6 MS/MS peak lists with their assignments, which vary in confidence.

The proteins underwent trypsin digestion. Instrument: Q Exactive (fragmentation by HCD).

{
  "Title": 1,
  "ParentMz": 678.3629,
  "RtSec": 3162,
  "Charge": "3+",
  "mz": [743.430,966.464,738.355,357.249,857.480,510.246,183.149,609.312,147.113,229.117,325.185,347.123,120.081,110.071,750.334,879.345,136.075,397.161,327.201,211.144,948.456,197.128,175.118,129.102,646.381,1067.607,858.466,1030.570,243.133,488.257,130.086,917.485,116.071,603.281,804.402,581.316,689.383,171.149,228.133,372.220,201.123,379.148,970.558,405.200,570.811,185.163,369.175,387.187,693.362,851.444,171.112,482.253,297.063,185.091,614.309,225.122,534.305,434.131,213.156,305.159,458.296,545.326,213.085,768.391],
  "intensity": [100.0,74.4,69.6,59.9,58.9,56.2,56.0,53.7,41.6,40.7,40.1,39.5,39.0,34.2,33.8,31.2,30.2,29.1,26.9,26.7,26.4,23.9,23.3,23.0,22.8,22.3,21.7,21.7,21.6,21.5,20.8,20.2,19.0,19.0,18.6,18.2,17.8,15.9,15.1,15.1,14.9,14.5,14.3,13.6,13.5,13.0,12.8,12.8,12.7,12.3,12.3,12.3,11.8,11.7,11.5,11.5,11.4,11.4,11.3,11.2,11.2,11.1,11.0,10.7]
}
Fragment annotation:
immonium H 110.071
y1-H2O 129.102
y1-NH3 130.086
y1 147.113
PL-CO internal 183.149
DP-CO internal 185.091
VE-CO internal 201.123
PL internal 211.144
DP internal 213.085
EI-H2O internal 225.122
LN internal 228.133
VE internal 229.117
EI internal 243.133
b5^2+ 305.159
PLN internal 325.185
y3 357.249
y7^2+ 372.220
b3-H2O 379.148
PTST internal 387.187
b3 397.161
y4 458.296
a4 482.253
b4 510.246
y10^2+ 534.305
y5 545.326
a5 581.316
b5 609.312
y6 646.381
b6 738.355
y7 743.430
b7 851.444
y8 857.480
b8-H2O 948.456
b8 966.464
y9 970.558
y10 1067.607
Hits:
1. HGW(ox)IVEIDPLNPTSTPIK (confidence 0.70)

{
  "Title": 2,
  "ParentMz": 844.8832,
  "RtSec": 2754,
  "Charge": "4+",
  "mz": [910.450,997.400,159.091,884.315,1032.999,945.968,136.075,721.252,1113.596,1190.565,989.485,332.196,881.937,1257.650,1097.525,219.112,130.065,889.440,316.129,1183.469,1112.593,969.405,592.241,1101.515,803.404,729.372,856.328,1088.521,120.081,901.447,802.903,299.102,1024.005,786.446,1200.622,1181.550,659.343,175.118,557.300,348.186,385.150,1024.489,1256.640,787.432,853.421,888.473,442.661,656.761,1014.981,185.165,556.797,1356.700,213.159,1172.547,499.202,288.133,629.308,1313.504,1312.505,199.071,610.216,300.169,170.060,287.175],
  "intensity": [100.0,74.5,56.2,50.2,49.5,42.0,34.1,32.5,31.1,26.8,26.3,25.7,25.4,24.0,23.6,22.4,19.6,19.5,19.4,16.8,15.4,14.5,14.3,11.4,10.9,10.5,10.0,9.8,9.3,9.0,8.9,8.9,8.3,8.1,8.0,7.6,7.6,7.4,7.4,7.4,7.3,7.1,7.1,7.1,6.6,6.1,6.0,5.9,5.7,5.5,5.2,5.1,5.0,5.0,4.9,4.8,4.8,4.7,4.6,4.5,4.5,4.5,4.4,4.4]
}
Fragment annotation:
immonium F 120.081
immonium Y 136.075
immonium W 159.091
y1 175.118
WE-CO internal 288.133
IW internal 300.169
WE internal 316.129
b7^2+ 442.661
b8^2+ 499.202
b9^2+ 592.241
y11^2+ 629.308
b10^2+ 656.761
y6 659.343
b6 721.252
y13^2+ 729.372
y14^2+ 802.903
y14^2+ isotope 803.404
y15^2+ 853.421
y16^2+ 881.937
b7 884.315
y8 889.440
y17-H2O^2+ 901.447
y17^2+ 910.450
y18^2+ 945.968
a8 969.405
y19^2+ 989.485
b8 997.400
y20-H2O^2+ 1024.005
y20-NH3^2+ 1024.489
y20^2+ 1032.999
y21-H2O^2+ 1088.521
y21^2+ 1097.525
y10 1101.515
y22-H2O^2+ 1181.550
b9 1183.469
y22^2+ 1190.565
b10 1312.505
b10 isotope 1313.504
Hits:
1. HND(-h2o)DEQYIWESSAGGTFSIRPDTEGEQLGR (confidence 0.35)
2. HNDD(-h2o)EQYIWESSAGGTFSIRPDTEGEQLGR (confidence 0.35)
3. HNDDE(-h2o)QYIWESSAGGTFSIRPDTEGEQLGR (confidence 0.10)

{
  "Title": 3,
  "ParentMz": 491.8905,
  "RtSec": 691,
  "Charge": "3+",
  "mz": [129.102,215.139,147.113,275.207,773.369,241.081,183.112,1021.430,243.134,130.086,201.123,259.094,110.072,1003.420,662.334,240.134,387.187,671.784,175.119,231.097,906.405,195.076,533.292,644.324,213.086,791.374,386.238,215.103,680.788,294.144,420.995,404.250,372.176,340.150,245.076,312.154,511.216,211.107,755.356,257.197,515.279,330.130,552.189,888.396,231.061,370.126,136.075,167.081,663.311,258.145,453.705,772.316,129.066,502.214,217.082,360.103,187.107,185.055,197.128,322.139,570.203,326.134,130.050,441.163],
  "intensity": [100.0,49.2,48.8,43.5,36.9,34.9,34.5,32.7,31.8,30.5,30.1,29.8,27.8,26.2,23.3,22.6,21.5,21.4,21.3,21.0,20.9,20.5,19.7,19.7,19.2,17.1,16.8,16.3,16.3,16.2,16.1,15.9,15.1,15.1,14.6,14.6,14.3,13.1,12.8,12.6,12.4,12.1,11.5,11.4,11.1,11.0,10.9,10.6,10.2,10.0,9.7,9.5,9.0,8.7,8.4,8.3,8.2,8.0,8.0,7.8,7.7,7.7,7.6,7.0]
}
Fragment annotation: no ion series assigned
Hits: no reliable match

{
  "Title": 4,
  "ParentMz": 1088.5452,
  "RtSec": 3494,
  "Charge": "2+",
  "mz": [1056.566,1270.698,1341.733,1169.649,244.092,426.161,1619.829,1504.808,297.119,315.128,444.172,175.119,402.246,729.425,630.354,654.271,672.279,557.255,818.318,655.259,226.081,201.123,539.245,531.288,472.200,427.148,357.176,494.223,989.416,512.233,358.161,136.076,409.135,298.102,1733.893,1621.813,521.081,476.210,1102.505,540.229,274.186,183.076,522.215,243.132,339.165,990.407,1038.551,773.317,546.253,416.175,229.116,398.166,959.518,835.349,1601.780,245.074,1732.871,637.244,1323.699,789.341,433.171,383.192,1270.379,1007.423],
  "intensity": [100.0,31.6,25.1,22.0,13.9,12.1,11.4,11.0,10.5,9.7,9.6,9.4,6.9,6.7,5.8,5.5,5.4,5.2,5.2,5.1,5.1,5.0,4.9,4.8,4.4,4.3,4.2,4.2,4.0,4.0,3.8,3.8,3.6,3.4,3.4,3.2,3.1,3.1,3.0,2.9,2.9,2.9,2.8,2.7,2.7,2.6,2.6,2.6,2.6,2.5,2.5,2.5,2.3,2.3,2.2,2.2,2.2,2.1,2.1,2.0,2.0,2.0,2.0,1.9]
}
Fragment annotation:
immonium Y 136.076
y1 175.119
b2-NH3 183.076
LD-CO internal 201.123
LD internal 229.116
EL internal 243.132
N(deam)E internal 245.074
y2 274.186
b3-H2O 297.119
b3-NH3 298.102
b3 315.128
VEQ-H2O internal 339.165
VEQ internal 357.176
N(deam)EL internal 358.161
y3 402.246
a4 416.175
b4-H2O 426.161
b4-NH3 427.148
b4 444.172
y4 531.288
b5-H2O 539.245
b5-NH3 540.229
b5 557.255
y5 630.354
b6-H2O 654.271
b6-NH3 655.259
b6 672.279
y6 729.425
b7-NH3 818.318
b7 835.349
y8 959.518
b9-H2O 989.416
b9-NH3 990.407
b9 1007.423
y9-H2O 1038.551
y9 1056.566
b10-H2O 1102.505
y10 1169.649
y11 1270.698
y12 1341.733
y13 1504.808
y14 1619.829
Hits:
1. QAN(deam)ELDYATLPTEVVEQVR (confidence 0.95)

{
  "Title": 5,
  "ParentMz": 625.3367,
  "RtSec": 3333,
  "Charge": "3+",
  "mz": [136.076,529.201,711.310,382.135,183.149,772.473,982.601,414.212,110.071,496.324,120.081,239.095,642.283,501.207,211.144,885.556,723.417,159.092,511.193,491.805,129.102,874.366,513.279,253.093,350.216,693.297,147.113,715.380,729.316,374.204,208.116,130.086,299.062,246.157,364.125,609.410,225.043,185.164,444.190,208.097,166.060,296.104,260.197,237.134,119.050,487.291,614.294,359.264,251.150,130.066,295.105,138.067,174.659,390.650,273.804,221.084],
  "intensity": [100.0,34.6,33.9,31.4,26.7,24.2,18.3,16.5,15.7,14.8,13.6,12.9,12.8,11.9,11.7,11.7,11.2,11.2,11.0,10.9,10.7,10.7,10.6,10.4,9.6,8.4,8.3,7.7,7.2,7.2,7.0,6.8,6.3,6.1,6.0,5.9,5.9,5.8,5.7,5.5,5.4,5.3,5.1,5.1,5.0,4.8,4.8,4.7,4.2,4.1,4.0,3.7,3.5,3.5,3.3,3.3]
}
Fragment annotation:
immonium H 110.071
immonium F 120.081
y1-H2O 129.102
y1-NH3 130.086
immonium Y 136.076
a1 138.067
y1 147.113
b1 166.060
PI-CO internal 183.149
PI internal 211.144
HV internal 237.134
LH internal 251.150
b2 253.093
y2 260.197
LHV internal 350.216
y3 359.264
b3-H2O 364.125
YPI internal 374.204
b3 382.135
YLH internal 414.212
PIYL internal 487.291
y8^2+ 491.805
y4 496.324
a4 501.207
b4-H2O 511.193
YLHV internal 513.279
b4 529.201
y5 609.410
a5 614.294
b5 642.283
b6-H2O 711.310
PIYLHV internal 723.417
b6 729.316
y6 772.473
b7-H2O 874.366
y7 885.556
y8 982.601
Hits:
1. (fo)-HSEFISYPIYLHVLK (confidence 0.80)
2. HS(fo)EFISYPIYLHVLK (confidence 0.05)

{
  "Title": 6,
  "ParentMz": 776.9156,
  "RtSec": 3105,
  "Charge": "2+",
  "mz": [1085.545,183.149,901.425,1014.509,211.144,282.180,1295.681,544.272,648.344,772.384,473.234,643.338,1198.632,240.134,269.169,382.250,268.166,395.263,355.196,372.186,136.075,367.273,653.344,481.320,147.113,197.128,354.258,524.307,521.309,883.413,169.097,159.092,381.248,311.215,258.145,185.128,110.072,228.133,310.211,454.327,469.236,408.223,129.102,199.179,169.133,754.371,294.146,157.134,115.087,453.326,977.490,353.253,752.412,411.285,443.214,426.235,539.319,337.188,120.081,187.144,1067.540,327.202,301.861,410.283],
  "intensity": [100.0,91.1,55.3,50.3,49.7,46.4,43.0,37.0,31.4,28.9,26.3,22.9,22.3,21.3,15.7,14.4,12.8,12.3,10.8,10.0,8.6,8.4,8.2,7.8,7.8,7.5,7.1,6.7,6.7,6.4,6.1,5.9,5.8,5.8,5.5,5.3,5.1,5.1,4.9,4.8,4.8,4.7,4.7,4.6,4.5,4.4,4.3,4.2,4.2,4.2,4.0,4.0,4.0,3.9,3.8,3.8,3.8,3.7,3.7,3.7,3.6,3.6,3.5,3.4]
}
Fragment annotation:
y1-H2O 129.102
y1 147.113
IA-CO internal 157.134
LP-CO internal 183.149
IA internal 185.128
LP internal 211.144
b3-H2O 240.134
b3 258.145
PIA internal 282.180
a4 327.202
b4-H2O 337.188
b4 355.196
y4 372.186
LPIA internal 395.263
ALEE internal 443.214
y5 473.234
b6-H2O 521.309
PIALE internal 524.307
b6 539.319
y6 544.272
y7 643.338
y13^2+ 648.344
y8-H2O 754.371
y8 772.384
y9-H2O 883.413
y9 901.425
y10 1014.509
y11-H2O 1067.540
y11 1085.545
y12 1198.632
y13 1295.681
Hits:
1. GSLPIALEEVATD(-h2o)GAK (confidence 0.80)